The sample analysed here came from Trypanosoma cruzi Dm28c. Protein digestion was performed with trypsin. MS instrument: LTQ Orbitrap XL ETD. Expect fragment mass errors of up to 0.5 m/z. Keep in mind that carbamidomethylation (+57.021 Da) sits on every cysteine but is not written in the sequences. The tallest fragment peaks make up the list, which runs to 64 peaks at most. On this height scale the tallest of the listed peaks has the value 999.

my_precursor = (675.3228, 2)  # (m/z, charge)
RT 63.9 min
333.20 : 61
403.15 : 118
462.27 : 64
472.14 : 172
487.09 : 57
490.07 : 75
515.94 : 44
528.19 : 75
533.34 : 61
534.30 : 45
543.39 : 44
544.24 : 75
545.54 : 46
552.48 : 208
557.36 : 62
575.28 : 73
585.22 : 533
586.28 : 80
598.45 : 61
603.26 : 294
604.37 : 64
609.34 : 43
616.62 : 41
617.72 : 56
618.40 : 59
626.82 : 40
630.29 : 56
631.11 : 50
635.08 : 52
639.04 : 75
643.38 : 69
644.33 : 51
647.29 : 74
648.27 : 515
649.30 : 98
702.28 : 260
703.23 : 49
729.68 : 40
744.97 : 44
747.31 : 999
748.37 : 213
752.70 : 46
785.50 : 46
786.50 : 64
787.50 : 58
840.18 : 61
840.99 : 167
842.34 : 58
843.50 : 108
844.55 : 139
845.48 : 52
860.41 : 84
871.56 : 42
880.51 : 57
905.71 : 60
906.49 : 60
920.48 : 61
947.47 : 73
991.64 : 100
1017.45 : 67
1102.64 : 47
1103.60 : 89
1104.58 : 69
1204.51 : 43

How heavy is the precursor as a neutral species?
The neutral mass is 1348.631 Da, from (m/z − 1.00728) × 2.

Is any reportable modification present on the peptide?
Yes, cyclisation to pyroglutamate on the N-terminus.

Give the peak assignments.
333.20 = y_2 +WK, 533.34 = y_4 +AE, 648.27 = y_5 +D, 747.31 = y_6 +V, 860.41 = y_7 +I, 947.47 = y_8 +S, 403.15 = b_3 +(pyro)-QYQ, 490.07 = b_4 +S, 603.26 = b_5 +I, 702.28 = b_6 +V, 1017.45 = b_9 +DAE, 630.29 = y_5-18, 842.34 = y_7-18, 472.14 = b_4-18, 585.22 = b_5-18, 575.28 = a_5, 586.28 = b_5-18 iso1, 604.37 = b_5 iso1, 649.30 = y_5 iso1, 703.23 = b_6 iso1, 748.37 = y_6 iso1

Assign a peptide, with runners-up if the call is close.
  (pyro)-QYQSIVDAEWK, probability 99%

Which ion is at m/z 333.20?
The peak at m/z 333.20 is assigned to y_2, which represents the last 2 residues (WK), charge 1+.

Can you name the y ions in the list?
y2, y4, y5, y6, y7 and y8.

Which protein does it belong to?
T-complex protein 1 subunit eta (TCDM_00106, V5C2S4), residues 260 to 270.

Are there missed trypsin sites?
None were missed.